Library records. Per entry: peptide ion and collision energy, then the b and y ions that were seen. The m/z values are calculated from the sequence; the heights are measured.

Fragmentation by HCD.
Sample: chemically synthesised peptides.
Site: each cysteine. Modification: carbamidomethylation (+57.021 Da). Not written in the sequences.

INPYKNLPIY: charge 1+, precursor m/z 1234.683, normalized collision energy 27
228.134=9% <b2>
325.187=6% <b3>
392.218=6% <y3>
488.250=9% <b4>
505.302=3% <y4>
616.345=62% <b5>
730.388=37% <b6>
747.440=11% <y6>
843.472=100% <b7>
940.525=5% <b8>
1007.556=24% <y8>
1053.609=10% <b9>
1121.599=2% <y9>

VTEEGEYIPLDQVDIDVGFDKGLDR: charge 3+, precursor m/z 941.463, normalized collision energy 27
175.119=5% <y1>
201.123=7% <b2>
330.166=1% <b3>
454.235=4% <y8^2>
459.209=4% <b4>
460.251=3% <y4>
503.769=1% <y9^2>
516.230=1% <b5>
588.346=6% <y5>
645.273=3% <b6>
703.373=2% <y6>
788.902=4% <y14^2>
808.336=7% <b7>
846.415=7% <y15^2>
850.442=2% <y7>
902.957=4% <y16^2>
907.463=8% <y8>
921.420=5% <b8>
951.484=100% <y17^2>
1006.532=7% <y9>
1008.026=20% <y18^2>
1089.557=10% <y19^2>
1121.559=6% <y10>
1154.079=2% <y20^2>
1182.589=10% <y21^2>
1234.643=4% <y11>
1247.111=2% <y22^2>
1311.632=3% <y23^2>
1349.670=5% <y12>
1448.738=3% <y13>
1576.797=2% <y14>
1691.823=1% <y15>
1901.960=3% <y17>

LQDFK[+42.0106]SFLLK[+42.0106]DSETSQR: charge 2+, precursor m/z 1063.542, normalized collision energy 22
175.119=19% <y1>
242.150=18% <b2>
303.178=7% <y2>
357.177=7% <b3>
390.210=34% <y3>
491.257=30% <y4>
504.245=7% <b4>
620.300=7% <y5>
674.351=39% <b5>
707.332=42% <y6>
761.383=16% <b6>
822.359=100% <y7>
885.457=22% <y14^2>
908.451=23% <b7>
942.971=9% <y15^2>
992.464=99% <y8>
1021.535=41% <b8>
1105.548=89% <y9>
1134.619=34% <b9>
1218.632=55% <y10>
1304.725=35% <b10>
1365.701=38% <y11>
1419.752=19% <b11>
1452.733=84% <y12>
1622.838=22% <y13>
1884.934=7% <y15>